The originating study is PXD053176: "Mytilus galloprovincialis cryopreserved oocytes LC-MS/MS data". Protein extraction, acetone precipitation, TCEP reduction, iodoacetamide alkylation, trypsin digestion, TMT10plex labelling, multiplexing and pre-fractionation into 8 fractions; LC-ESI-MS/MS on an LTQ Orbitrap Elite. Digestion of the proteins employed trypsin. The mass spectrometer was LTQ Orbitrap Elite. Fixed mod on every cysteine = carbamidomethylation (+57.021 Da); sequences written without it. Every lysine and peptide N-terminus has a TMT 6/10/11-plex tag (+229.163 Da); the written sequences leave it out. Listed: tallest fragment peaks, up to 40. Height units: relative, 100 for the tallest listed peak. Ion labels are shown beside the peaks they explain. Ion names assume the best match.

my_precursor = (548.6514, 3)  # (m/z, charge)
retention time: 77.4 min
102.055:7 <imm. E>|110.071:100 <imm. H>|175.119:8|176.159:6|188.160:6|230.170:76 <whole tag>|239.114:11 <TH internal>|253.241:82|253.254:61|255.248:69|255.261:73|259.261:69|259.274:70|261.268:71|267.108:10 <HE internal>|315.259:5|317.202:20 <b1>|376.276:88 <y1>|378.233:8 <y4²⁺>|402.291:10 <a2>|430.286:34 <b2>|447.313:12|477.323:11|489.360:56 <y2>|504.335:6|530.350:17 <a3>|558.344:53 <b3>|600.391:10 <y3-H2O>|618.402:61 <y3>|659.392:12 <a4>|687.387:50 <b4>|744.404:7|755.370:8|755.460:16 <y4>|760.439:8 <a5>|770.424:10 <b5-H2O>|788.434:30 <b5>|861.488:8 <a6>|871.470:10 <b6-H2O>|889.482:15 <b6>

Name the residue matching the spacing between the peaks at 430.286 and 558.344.
The peaks are 128.058 apart, matching glutamine (Q) with residue mass 128.059.

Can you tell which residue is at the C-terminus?
K (lysine).

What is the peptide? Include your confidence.
SLQETTHEIK
Probability: 99%